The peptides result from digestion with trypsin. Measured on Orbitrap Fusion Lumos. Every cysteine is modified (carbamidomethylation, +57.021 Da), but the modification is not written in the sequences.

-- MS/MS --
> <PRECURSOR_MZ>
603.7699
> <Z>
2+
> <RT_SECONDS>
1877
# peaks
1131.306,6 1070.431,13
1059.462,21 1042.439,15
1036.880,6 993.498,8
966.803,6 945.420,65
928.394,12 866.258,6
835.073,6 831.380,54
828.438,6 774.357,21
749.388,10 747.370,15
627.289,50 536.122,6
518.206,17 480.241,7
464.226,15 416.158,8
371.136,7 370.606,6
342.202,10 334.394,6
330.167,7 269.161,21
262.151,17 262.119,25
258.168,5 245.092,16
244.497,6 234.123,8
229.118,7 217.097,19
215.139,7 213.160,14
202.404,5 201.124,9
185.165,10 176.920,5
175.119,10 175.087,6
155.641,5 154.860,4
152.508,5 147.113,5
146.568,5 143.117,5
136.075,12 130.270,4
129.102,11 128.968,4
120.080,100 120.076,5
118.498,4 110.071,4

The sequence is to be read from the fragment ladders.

Precursor m/z 603.7699, charge 2+, neutral mass 1205.525 Da.

y series, read from the C-terminus, beginning at water plus a proton (19.018):
y1 175.119: +156.101 = R
y2 262.151: +87.032 = S
y? 464.226: +202.075 = a mass that would fit A + M, or D + S
y? 627.289: +163.063 = Y
y? 774.357: +147.068 = F
y? 831.380: +57.023 = G
y? 945.420: +114.040 = N
y? 1059.462: +114.042 = N
Last y ion to whole peptide (MH+): 147.07 = F

Sequence with mass gaps: FNNGFY(202.075 Da)SR.

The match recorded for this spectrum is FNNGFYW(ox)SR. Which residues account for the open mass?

W(ox) weighs 202.074, for the gap of 202.075.
Its calculated mass is 1205.525 Da, and the precursor gives 1205.525.

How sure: 90%
Peak labels:
ion	m/z
F immonium	120.080
y7	945.420
y6	831.380
y4	627.289
b2	262.119
y5	774.357
y8	1059.462
y2	262.151
b2-NH3	245.092
y8-NH3	1042.439
y3	464.226
Y immonium	136.075
y7-NH3	928.394
y1	175.119
b4-NH3	416.158
a2	234.123